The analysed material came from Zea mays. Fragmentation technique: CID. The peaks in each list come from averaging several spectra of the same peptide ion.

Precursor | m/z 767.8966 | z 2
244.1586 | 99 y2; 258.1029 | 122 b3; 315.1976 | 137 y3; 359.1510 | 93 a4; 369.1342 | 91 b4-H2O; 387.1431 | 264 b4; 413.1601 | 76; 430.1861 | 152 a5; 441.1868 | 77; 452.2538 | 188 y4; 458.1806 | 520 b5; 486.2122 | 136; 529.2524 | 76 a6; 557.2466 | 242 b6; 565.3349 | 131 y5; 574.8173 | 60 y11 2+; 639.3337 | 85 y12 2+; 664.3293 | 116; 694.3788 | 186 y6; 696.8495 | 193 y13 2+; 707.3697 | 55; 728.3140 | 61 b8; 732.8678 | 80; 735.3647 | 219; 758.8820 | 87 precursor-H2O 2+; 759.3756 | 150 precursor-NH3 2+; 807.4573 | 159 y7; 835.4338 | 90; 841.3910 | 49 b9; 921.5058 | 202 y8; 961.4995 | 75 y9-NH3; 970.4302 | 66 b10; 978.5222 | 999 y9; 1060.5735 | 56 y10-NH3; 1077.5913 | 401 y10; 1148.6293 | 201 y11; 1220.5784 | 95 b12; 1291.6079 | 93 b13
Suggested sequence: AADEAVGNLELHAPK, firm, 99%
Modified residues: none
Calculated monoisotopic mass: 1533.7787 Da
Explained intensity: 86%
Backbone bonds with an ion: 12 of 14
Residues the ladder does not order: P14-K15